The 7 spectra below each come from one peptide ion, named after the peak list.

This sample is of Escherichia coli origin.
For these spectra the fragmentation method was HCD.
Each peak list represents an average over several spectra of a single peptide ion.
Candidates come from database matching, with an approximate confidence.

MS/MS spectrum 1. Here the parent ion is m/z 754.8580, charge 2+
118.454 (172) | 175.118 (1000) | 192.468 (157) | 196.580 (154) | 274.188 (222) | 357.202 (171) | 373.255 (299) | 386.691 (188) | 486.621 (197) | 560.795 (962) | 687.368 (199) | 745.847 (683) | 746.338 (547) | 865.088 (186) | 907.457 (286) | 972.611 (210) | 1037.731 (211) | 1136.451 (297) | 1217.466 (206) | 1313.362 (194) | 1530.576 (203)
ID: EGSDGRGYNAEVVR (very likely)
Modified residues: none
Formula: C61H97N21O24
Cleavages seen: 6 of 13
Protein: Uncharacterized protein YdcH (ydcH, P0ACW6)
Position in protein: 37-50
Assigned peaks:
| m/z | ion |
|---|---|
| 175.118 | y1 |
| 274.188 | y2 |
| 373.255 | y3 |
| 560.795 | y10(2+) |
| 687.368 | y6 |
| 745.847 | precursor-H2O(2+) |
| 746.338 | precursor-NH3(2+) |
| 907.457 | y8 |
| 1136.451 | b11 |

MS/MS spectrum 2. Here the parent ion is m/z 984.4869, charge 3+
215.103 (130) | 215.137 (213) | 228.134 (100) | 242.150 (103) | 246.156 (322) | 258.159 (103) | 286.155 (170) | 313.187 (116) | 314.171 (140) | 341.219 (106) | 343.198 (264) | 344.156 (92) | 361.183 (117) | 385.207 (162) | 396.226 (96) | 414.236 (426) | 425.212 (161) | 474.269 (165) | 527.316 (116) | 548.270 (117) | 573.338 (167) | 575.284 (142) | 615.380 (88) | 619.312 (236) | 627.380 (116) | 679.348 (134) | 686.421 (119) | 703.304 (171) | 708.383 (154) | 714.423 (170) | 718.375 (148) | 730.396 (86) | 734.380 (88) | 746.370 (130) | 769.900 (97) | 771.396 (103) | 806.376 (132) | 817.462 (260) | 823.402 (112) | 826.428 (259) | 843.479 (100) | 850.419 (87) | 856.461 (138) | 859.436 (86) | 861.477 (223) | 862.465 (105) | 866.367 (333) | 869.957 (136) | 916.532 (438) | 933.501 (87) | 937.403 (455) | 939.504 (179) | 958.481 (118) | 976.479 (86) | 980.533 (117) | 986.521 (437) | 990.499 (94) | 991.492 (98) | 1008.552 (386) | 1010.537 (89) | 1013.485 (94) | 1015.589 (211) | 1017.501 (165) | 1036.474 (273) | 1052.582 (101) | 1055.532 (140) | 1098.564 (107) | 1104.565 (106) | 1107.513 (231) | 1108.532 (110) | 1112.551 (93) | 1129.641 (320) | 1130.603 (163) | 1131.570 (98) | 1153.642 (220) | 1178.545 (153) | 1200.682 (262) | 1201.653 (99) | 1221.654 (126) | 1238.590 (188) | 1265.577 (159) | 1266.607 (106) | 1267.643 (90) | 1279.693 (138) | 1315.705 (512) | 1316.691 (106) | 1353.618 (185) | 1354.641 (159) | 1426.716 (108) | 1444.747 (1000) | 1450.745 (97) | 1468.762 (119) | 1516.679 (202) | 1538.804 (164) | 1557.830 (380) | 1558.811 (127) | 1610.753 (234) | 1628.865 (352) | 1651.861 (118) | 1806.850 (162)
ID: DVVAYAVQN(deam)GIPVPTFSAAIAYYDSYR (very likely)
Modified residues: deamidation on N9
Formula: C137H199N31O42
Cleavages seen: 11 of 26
Assigned peaks:
| m/z | ion |
|---|---|
| 215.103 | b2 |
| 314.171 | b3 |
| 385.207 | b4 |
| 425.212 | y3 |
| 548.270 | b5 |
| 619.312 | b6 |
| 703.304 | y5 |
| 718.375 | b7 |
| 866.367 | y6 |
| 937.403 | y7 |
| 958.481 | y17-H2O(2+) |
| 1108.532 | y20-H2O(2+) |
| 1131.570 | b11 |

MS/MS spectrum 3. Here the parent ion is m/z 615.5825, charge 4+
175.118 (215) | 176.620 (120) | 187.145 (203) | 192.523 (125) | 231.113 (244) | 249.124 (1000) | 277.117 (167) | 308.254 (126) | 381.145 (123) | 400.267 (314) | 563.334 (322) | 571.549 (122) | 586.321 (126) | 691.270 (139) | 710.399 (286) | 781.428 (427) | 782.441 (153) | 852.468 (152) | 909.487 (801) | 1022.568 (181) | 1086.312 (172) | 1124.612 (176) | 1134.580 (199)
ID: EFYVGRLTEGIATLGAAFYPKR (very likely)
Modified residues: none
Formula: C115H175N29O31
Cleavages seen: 9 of 21
Protein: Phosphoenolpyruvate synthase (ppsA, P23538)
Position in protein: 553-574
Assigned peaks:
| m/z | ion |
|---|---|
| 175.118 | y1 |
| 249.124 | a2 |
| 277.117 | b2 |
| 400.267 | y3 |
| 563.334 | y4 |
| 710.399 | y5 |
| 781.428 | y6 |
| 782.441 | y6 13C |
| 852.468 | y7 |
| 909.487 | y8 |
| 1022.568 | y9 |
| 1134.580 | b10-H2O |

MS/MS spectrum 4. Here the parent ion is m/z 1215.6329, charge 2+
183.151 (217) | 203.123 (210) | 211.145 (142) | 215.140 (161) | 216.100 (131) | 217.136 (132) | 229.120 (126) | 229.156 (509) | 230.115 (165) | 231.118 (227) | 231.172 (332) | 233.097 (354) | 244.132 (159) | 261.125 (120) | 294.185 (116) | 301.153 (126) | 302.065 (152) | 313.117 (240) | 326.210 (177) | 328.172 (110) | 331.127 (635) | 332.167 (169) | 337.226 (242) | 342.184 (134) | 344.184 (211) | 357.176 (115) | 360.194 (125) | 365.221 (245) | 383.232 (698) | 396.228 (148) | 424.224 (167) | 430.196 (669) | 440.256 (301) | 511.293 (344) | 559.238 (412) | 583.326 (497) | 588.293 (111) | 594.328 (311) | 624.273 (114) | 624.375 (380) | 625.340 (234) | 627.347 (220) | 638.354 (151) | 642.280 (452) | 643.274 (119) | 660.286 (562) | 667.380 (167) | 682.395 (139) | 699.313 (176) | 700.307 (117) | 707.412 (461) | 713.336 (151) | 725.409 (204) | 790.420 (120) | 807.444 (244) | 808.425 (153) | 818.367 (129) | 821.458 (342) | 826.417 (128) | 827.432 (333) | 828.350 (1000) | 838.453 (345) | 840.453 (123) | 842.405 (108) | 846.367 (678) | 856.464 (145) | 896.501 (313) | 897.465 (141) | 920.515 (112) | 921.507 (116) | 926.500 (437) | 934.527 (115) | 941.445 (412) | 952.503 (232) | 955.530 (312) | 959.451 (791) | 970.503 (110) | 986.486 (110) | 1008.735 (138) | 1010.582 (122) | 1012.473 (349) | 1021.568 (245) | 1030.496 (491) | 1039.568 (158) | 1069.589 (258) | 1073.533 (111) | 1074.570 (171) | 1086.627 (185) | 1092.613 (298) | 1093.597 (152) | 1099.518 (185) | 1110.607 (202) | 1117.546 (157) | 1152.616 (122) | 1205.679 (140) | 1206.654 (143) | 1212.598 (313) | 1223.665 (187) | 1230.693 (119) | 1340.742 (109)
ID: DSQVETWIASLNPLTQALTMVL (very likely)
Modified residues: none
Formula: C108H176N26O35S
Cleavages seen: 9 of 21
Protein: Cell division protein ZapD (zapD, P36680)
Position in protein: 151-172
Assigned peaks:
| m/z | ion |
|---|---|
| 231.172 | y2 |
| 301.153 | TQA internal |
| 313.117 | b3-H2O |
| 331.127 | b3 |
| 332.167 | TMV internal |
| 357.176 | QVE internal |
| 430.196 | b4 |
| 440.256 | PLTQ internal |
| 511.293 | PLTQA internal |
| 559.238 | b5 |
| 624.375 | PLTQAL internal |
| 642.280 | b6-H2O |
| 643.274 | b6-H2O 13C |
| 660.286 | b6 |
| 818.367 | a7 |
| 828.350 | b7-H2O |
| 846.367 | b7 |
| 941.445 | b8-H2O |
| 959.451 | b8 |
| 1012.473 | b9-H2O |
| 1030.496 | b9 |
| 1086.627 | y10 |
| 1099.518 | b10-H2O |
| 1212.598 | b11-H2O |

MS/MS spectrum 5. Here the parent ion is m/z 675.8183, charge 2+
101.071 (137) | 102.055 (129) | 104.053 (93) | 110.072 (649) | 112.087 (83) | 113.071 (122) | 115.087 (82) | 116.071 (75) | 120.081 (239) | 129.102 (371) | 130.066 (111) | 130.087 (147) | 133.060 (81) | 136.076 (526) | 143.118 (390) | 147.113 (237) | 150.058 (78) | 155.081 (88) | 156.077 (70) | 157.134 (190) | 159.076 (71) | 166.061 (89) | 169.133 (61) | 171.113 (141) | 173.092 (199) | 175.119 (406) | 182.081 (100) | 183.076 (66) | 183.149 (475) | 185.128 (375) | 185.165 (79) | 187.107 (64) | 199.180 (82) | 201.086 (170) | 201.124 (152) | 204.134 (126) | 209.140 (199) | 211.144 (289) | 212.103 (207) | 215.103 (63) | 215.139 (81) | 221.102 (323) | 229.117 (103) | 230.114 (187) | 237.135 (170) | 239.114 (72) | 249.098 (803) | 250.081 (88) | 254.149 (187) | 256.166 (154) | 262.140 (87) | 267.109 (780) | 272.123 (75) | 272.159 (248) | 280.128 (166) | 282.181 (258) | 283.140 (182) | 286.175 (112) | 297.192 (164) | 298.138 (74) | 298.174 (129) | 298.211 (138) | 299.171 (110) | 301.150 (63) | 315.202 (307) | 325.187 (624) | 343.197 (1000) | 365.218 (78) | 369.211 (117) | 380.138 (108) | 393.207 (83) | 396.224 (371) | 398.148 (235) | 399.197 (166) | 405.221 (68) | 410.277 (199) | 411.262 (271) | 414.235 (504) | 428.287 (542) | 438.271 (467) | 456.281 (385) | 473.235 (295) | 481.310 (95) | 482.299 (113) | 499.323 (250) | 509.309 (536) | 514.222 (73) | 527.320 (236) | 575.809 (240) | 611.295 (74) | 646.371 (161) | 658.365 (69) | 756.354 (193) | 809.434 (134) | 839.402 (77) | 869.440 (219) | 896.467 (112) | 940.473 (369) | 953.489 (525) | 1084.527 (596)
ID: EHMGSYGLAMVR (near certain)
Modified residues: none
Formula: C57H91N17O17S2
Cleavages seen: 7 of 11
Assigned peaks:
| m/z | ion |
|---|---|
| 102.055 | a1 |
| 104.053 | Imm-M |
| 110.072 | Imm-H |
| 112.087 | Imm-R-NH3 |
| 136.076 | Imm-Y |
| 175.119 | y1 |
| 239.114 | a2 |
| 249.098 | b2-H2O |
| 267.109 | b2 |
| 380.138 | b3-H2O |
| 398.148 | b3 |
| 611.295 | y11(2+) |
| 646.371 | y6 |
| 809.434 | y7 |
| 896.467 | y8 |
| 953.489 | y9 |
| 1084.527 | y10 |

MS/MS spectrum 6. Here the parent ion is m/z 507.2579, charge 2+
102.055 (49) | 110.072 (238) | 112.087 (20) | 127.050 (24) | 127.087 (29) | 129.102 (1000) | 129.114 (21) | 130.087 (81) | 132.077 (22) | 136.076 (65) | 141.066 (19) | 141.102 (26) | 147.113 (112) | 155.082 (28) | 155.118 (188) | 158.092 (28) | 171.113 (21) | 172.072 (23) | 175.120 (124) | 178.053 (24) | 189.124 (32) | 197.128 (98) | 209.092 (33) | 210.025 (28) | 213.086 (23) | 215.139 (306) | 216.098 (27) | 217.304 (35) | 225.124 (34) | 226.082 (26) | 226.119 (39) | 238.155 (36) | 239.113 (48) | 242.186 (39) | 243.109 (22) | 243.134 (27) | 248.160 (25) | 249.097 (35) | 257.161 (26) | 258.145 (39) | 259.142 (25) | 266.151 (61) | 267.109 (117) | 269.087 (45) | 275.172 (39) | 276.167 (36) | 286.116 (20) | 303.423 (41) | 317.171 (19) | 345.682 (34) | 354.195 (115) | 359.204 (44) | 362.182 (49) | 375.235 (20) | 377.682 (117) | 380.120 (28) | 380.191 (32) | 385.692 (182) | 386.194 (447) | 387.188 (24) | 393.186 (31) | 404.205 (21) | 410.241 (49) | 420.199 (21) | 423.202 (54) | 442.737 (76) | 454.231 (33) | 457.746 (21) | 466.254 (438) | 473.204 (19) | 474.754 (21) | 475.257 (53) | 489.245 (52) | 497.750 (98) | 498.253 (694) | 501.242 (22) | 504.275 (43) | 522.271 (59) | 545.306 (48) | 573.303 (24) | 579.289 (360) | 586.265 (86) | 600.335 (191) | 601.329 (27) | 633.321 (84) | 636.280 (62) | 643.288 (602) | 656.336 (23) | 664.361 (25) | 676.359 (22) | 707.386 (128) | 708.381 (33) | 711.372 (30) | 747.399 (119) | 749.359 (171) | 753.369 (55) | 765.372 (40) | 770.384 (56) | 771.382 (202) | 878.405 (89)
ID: ELKGYM(ox)TR (near certain)
Modified residues: oxidation on M6
Formula: C43H72N12O14S
Cleavages seen: 7 of 7
Protein: Stringent starvation protein A (sspA, P0ACA3)
Position in protein: 182-189
Assigned peaks:
| m/z | ion |
|---|---|
| 102.055 | a1 |
| 112.087 | Imm-R-NH3 |
| 129.114 | Imm-R |
| 136.076 | Imm-Y |
| 158.092 | y1-NH3 |
| 175.120 | y1 |
| 215.139 | a2 |
| 225.124 | b2-H2O |
| 243.134 | b2 |
| 259.142 | y2-NH3 |
| 276.167 | y2 |
| 354.195 | y6-CH4SO(2+) |
| 359.204 | y3-CH4SO |
| 377.682 | y6-NH3(2+) |
| 386.194 | y6(2+) |
| 410.241 | b4-H2O |
| 420.199 | b7(2+) |
| 423.202 | y3 |
| 442.737 | y7(2+) |
| 475.257 | precursor-CH4SO(2+) |
| 498.253 | precursor-H2O(2+) |
| 522.271 | y4-CH4SO |
| 573.303 | b5-H2O |
| 579.289 | y5-CH4SO |
| 586.265 | y4 |
| 643.288 | y5 |
| 707.386 | y6-CH4SO |
| 708.381 | y6-CH4SO 13C |
| 753.369 | y6-H2O |
| 771.382 | y6 |

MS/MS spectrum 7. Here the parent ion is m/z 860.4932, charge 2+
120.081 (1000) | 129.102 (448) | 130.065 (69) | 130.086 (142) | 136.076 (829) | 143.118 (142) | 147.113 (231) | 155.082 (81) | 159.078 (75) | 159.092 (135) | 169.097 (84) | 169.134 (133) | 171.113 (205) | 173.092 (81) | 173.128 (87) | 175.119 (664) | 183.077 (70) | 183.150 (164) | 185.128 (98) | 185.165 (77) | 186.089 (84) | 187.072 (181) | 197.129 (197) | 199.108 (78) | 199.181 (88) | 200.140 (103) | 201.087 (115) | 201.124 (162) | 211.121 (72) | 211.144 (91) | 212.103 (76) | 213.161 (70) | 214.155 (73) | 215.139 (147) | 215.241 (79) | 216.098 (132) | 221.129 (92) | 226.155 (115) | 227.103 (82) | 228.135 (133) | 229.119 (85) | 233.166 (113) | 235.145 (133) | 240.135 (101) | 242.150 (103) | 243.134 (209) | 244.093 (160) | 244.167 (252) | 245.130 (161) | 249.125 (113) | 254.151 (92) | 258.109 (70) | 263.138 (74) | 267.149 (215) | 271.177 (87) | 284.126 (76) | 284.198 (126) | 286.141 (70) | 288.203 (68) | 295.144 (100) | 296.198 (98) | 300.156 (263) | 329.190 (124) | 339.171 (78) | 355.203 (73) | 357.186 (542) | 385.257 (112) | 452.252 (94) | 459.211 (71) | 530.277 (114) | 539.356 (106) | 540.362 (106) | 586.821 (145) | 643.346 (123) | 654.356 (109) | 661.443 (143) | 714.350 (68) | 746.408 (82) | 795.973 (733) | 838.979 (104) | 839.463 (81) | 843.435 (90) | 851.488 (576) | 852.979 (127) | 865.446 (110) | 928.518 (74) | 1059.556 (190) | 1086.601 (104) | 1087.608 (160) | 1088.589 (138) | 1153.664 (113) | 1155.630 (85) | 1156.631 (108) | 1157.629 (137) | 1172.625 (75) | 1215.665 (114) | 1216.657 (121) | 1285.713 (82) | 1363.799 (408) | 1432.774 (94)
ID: EARPITVYELLFIR (near certain)
Modified residues: none
Formula: C81H130N20O21
Cleavages seen: 9 of 13
Protein: tRNA pseudouridine synthase B (truB, P60340)
Position in protein: 149-162
Assigned peaks:
| m/z | ion |
|---|---|
| 120.081 | Imm-F |
| 136.076 | Imm-Y |
| 173.092 | a2 |
| 173.128 | TV-CO internal |
| 175.119 | y1 |
| 183.077 | b2-H2O |
| 183.150 | PI-CO internal |
| 197.129 | IT-H2O internal |
| 201.087 | b2 |
| 201.124 | TV internal |
| 211.144 | PI internal |
| 215.139 | IT internal |
| 235.145 | VY-CO internal |
| 243.134 | EL internal |
| 263.138 | VY internal |
| 271.177 | y2-NH3 |
| 288.203 | y2 |
| 329.190 | a3 |
| 357.186 | b3 |
| 530.277 | b9(2+) |
| 586.821 | b10(2+) |
| 661.443 | y5 |
| 795.973 | y13(2+) |
| 851.488 | precursor-H2O(2+) |
| 1059.556 | b9 |
| 1153.664 | y9 |
| 1172.625 | b10 |
| 1285.713 | b11 |
| 1363.799 | y11 |
| 1432.774 | b12 |